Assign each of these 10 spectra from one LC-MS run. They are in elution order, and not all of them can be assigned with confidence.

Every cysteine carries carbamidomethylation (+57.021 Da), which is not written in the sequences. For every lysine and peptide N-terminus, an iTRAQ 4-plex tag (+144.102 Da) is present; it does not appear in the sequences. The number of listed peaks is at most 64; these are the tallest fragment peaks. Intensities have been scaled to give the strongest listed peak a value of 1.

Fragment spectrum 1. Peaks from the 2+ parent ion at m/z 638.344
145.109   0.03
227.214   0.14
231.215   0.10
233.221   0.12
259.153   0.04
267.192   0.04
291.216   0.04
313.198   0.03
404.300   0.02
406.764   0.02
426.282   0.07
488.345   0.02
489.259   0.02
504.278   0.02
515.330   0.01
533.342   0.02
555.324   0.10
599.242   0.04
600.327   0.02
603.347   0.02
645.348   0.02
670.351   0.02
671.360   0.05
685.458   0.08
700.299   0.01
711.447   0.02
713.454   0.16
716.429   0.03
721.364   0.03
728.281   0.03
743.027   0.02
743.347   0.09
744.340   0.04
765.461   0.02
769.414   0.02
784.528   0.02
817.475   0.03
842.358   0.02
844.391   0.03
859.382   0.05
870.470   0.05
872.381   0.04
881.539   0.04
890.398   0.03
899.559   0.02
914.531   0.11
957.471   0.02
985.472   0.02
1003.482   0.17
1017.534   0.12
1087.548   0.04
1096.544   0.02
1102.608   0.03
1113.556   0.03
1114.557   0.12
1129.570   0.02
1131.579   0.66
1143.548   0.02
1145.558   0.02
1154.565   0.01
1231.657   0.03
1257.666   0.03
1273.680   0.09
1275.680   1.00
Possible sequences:
#1 NFYLSSEK, probability 45%
Peaks accounted for: {"145.109": "intact tag", "259.153": "b1", "291.216": "y1", "769.414": "b5", "870.470": "y6", "985.472": "b7", "1017.534": "y7", "1275.680": "p"}

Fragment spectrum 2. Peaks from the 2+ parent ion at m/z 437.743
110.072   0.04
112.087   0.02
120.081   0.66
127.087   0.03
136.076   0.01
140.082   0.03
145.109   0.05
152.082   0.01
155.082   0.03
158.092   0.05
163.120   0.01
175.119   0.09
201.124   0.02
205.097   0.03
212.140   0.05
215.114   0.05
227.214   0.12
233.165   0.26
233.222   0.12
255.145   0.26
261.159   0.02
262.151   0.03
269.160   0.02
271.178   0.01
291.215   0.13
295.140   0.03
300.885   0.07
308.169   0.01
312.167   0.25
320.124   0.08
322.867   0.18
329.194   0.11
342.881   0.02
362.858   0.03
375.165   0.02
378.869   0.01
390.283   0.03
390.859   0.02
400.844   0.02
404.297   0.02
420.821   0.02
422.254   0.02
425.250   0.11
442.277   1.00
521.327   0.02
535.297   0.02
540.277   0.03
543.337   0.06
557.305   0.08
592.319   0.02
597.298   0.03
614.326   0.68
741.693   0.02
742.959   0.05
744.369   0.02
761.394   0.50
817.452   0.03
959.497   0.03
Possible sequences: no reliable match

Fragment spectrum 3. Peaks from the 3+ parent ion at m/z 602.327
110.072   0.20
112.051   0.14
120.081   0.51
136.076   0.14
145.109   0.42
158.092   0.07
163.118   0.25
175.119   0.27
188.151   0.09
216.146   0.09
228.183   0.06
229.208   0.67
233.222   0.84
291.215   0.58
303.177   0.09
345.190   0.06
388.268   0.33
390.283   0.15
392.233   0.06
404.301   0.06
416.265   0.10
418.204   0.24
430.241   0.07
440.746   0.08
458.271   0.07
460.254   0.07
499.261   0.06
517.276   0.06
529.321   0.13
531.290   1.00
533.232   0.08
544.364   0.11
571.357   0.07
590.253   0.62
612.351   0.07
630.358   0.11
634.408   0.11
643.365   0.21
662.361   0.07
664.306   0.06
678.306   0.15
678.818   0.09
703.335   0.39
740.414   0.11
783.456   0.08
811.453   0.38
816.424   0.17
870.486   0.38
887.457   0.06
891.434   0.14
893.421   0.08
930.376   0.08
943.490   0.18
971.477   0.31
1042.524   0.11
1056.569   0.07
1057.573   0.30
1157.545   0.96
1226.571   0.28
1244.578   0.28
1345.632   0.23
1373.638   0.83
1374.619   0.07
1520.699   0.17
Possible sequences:
#1 GTTRTDNTLLERQR, probability 45%
Peaks accounted for: {"145.109": "intact tag", "158.092": "y1-NH3", "175.119": "y1", "303.177": "b2", "458.271": "y7++", "643.365": "b5-H2O"}

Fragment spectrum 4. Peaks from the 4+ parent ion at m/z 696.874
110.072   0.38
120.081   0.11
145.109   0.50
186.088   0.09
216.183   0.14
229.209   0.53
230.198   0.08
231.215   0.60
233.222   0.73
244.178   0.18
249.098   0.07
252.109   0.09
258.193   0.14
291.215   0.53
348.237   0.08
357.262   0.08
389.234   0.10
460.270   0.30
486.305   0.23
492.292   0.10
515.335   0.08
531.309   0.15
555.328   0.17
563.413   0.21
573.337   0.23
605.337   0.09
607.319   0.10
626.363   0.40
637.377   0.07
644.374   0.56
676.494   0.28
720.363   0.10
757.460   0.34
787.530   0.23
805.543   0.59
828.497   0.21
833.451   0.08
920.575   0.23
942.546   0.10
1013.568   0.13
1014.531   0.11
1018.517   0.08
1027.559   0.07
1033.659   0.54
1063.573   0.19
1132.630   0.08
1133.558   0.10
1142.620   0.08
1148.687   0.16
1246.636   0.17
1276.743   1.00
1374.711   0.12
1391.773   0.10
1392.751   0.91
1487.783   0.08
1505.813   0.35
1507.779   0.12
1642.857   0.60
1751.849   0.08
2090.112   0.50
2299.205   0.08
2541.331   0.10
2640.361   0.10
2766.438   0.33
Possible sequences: not identified

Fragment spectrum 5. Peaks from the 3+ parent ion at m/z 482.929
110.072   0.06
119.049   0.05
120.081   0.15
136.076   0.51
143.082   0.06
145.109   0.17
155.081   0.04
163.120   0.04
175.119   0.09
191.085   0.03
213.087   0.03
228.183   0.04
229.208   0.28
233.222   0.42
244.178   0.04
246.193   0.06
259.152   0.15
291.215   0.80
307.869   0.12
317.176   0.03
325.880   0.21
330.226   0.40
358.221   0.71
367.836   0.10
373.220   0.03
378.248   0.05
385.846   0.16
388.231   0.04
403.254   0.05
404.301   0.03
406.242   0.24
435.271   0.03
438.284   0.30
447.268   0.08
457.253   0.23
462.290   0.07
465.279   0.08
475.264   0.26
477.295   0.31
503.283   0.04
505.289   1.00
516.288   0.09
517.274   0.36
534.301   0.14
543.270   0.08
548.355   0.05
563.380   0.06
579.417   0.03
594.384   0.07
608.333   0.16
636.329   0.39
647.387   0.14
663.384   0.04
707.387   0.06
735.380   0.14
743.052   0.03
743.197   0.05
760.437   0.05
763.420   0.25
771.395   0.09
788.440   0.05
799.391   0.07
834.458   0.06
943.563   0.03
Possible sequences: unidentified
Seems to contain ions of: GGVFMYLQDK (3+), giving b2 259.152, y1 291.215, b3 358.221, y2 406.242, b4 505.289, y3 534.301, b5 636.329, y4 647.387, b6 799.391

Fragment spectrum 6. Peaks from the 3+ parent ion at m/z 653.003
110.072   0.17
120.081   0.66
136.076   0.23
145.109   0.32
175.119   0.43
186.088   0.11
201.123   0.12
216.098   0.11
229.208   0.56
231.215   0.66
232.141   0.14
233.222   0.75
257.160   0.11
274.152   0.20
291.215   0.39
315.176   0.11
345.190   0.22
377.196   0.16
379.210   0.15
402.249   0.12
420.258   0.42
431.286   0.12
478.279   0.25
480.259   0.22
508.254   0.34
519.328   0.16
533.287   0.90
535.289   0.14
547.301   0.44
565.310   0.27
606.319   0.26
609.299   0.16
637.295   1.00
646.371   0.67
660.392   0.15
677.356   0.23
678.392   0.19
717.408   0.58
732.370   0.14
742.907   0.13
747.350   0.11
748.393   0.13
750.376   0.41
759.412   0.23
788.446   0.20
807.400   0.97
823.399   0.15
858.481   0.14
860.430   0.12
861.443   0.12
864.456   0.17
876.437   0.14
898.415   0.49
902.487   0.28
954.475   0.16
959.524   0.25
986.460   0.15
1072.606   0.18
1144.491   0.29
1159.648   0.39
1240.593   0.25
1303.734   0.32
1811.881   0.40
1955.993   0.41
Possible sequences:
#1 EAYELGFTNAAIGAMVR, probability 99%
Elemental formula: C84[13C]3H137N22[15N]O26S
Source protein: Lipoyl synthase (lipA, Q5F8I0)
Taxon: Neisseria gonorrhoeae
Peaks accounted for: {"120.081": "imm(F)", "136.076": "imm(Y)", "145.109": "intact tag", "175.119": "y1", "186.088": "internal NA", "216.098": "internal TN", "257.160": "y2-NH3", "274.152": "b1", "315.176": "y6-NH3++", "345.190": "b2", "480.259": "a3", "508.254": "b3", "533.287": "y5", "609.299": "a4", "637.295": "b4", "646.371": "y6", "717.408": "y7", "732.370": "b5-H2O", "750.376": "b5", "788.446": "y8", "807.400": "b6", "902.487": "y9", "954.475": "b7", "1240.593": "b10"}

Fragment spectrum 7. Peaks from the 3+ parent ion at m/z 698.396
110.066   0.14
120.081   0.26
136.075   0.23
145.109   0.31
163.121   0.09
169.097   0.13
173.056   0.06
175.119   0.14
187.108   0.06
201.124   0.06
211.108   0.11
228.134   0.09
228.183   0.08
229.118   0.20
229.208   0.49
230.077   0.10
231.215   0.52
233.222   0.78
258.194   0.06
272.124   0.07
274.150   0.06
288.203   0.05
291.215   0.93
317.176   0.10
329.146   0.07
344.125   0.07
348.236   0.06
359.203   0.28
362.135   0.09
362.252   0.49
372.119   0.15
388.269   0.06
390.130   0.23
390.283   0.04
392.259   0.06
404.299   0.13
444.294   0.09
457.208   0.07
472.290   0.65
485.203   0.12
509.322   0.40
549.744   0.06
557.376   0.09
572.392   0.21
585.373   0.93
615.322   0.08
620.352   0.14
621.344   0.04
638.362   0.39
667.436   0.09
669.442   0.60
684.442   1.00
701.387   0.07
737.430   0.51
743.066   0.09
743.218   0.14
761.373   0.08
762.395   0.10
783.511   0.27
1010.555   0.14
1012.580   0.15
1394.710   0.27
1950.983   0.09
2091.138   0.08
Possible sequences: not identified

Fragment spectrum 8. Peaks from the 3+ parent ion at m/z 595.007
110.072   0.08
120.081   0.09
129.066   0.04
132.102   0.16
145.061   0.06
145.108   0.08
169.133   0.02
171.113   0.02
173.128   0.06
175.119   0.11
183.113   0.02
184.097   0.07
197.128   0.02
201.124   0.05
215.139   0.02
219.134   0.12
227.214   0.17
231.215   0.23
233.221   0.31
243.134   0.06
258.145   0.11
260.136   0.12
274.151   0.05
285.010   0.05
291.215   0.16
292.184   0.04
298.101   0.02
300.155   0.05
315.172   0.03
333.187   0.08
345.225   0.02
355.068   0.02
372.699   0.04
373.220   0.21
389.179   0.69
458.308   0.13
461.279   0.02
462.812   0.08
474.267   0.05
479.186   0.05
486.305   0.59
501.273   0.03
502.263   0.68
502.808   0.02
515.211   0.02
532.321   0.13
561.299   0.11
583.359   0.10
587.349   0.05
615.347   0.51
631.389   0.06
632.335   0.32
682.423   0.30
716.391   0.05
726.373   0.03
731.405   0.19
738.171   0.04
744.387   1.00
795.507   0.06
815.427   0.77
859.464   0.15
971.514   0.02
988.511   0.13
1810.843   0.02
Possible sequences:
#1 TSREQLEIRTHLR, probability 60%
Peaks accounted for: {"110.072": "imm(H)", "145.108": "intact tag", "175.119": "y1", "315.172": "b2-H2O", "333.187": "b2", "682.423": "y5", "795.507": "y6", "859.464": "b6", "988.511": "b7"}

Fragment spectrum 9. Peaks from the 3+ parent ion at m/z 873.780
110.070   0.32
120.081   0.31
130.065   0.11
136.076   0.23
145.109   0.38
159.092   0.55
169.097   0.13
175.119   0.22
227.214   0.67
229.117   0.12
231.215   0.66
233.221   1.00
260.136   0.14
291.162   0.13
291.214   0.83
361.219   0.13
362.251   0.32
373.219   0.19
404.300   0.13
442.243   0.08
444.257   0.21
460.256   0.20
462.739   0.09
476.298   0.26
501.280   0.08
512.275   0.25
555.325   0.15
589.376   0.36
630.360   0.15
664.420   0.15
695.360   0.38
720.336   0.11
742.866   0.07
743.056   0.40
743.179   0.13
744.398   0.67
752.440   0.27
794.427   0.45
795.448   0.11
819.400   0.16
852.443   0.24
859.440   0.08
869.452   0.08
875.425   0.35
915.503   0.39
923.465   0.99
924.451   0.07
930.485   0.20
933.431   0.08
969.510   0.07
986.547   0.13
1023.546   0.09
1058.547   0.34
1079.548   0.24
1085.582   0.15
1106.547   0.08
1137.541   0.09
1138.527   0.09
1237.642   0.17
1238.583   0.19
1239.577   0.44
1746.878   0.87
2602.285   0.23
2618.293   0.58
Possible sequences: not identified

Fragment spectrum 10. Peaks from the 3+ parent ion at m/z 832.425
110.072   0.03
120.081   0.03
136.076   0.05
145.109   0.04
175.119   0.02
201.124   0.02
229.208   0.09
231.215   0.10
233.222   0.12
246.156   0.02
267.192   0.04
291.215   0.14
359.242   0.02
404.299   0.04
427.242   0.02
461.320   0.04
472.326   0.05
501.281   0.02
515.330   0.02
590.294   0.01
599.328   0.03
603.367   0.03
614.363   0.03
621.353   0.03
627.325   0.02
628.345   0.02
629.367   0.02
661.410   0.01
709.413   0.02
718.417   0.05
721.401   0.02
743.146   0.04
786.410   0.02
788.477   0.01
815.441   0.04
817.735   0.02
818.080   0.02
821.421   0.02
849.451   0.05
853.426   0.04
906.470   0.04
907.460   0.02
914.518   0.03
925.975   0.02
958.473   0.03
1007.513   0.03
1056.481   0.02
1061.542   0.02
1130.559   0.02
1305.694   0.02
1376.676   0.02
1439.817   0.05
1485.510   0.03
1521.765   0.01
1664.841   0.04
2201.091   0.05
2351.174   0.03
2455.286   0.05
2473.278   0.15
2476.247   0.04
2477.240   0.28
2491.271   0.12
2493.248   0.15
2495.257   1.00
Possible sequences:
#1 TLLMNDLDSLDITGPMCGIK, probability 90%
Elemental formula: C101[13C]6H183N25[15N]2O34S3
Peaks accounted for: {"145.109": "intact tag", "246.156": "b1", "291.215": "y1", "359.242": "b2", "404.299": "y2", "461.320": "y3", "472.326": "b3", "603.367": "b4", "621.353": "y4", "849.451": "y6", "906.470": "y7", "1007.513": "y8", "1130.559": "b9-NH3"}

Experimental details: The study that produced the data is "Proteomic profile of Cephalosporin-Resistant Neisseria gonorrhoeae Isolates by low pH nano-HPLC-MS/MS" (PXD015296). Sampled organism(s): Neisseria gonorrhoeae. Cells grown 20 h on GC agar, lysed in urea/SDS with sonication, reduced, alkylated, acetone-precipitated, trypsin-digested, iTRAQ 4plex labelled and pooled; high-pH RP fractionation into 12 fractions; nano-LC C18 on Q Exactive. The sample: material: cells; medium: GC agar; time: 20 h growth; extract: whole-cell lysate, tryptic peptides; itraq channels: reference strain ATCC 49226 (114) and three cephalosporin-resistant clinical isolates (115, 116, 117). enzyme=trypsin. Mass spectrometer used: Q Exactive.